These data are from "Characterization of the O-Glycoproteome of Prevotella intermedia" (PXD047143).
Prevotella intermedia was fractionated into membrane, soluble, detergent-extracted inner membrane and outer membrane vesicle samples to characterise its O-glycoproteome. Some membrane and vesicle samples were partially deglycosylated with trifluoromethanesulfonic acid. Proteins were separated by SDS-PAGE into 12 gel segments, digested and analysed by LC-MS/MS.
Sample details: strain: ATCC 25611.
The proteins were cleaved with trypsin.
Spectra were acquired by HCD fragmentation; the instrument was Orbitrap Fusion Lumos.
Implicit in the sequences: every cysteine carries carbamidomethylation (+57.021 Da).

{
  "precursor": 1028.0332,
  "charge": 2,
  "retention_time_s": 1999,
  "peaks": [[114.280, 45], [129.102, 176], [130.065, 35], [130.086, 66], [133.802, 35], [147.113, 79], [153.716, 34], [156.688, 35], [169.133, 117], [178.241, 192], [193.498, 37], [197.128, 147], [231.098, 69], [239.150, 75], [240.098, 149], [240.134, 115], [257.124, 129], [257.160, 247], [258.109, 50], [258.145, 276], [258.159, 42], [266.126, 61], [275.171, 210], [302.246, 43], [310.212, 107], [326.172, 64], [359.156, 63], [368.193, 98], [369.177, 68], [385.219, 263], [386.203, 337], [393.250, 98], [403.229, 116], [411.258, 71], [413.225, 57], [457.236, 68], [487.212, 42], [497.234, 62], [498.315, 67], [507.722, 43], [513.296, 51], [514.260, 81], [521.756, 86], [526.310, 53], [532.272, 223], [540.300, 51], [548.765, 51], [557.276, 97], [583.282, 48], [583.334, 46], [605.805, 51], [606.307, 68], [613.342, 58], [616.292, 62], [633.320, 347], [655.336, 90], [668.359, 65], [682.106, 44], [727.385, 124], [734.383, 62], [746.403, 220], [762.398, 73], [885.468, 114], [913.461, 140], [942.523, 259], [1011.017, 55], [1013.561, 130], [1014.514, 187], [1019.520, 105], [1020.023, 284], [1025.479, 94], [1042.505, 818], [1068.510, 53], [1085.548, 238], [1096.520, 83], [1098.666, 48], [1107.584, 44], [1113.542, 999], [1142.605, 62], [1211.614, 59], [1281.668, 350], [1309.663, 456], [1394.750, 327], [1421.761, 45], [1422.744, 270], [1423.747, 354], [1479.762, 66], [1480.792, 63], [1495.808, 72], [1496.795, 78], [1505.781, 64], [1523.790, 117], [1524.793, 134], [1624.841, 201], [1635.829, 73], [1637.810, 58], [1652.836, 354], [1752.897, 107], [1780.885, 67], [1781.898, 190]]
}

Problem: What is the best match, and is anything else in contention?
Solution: RQQLSNWEAPVLTEQQK 99%

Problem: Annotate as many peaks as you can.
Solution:
1113.542  b9
1042.505  b8
1309.663  b11
1652.836  b14
1423.747  b12 iso1
1281.668  a11
633.320  y5
386.203  y3-NH3
1394.750  a12
258.145  y2-NH3
1422.744  b12
385.219  y3-H2O
942.523  y8
257.160  y2-H2O
1085.548  a9
532.272  y4
746.403  y6
275.171  y2
1624.841  y14-H2O
1014.514  a8
129.102  y1-H2O
240.098  EQ-H2O internal
197.128  PV internal
913.461  b7
1524.793  b13 iso1
1013.561  y9
257.124  QQ internal
727.385  b6
169.133  PV-CO internal
1523.790  b13
403.229  y3
885.468  a7
1752.897  y15-H2O
310.212  PVL internal
1019.520  precursor-NH3++
557.276  b9++
1025.479  b8-NH3
655.336  b11++
521.756  b8++
1096.520  b9-NH3
514.260  y4-H2O
147.113  y1
762.398  b13++
1495.808  a13
411.258  PVLT internal
231.098  TE internal
606.307  b10++ iso1
498.315  a4
1780.885  b15
130.086  y1-NH3
668.359  PVLTEQ internal
1505.781  b13-H2O
359.156  TEQ internal
616.292  y5-NH3
1142.605  y10
613.342  b5
413.225  b3
526.310  b4
605.805  b10++
548.765  b9-NH3++
540.300  PVLTE internal
258.109  EQ internal
487.212  TEQQ internal

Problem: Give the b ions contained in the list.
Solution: b3, b4, b5, b6, b7, b8, b9, b10, b11, b12, b13, b14 and b15.

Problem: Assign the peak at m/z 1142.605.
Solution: That's y10 at m/z 1142.605, in other words the last 10 residues (EAPVLTEQQK), charge 1+.

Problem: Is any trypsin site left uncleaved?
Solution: n = 1; after R1.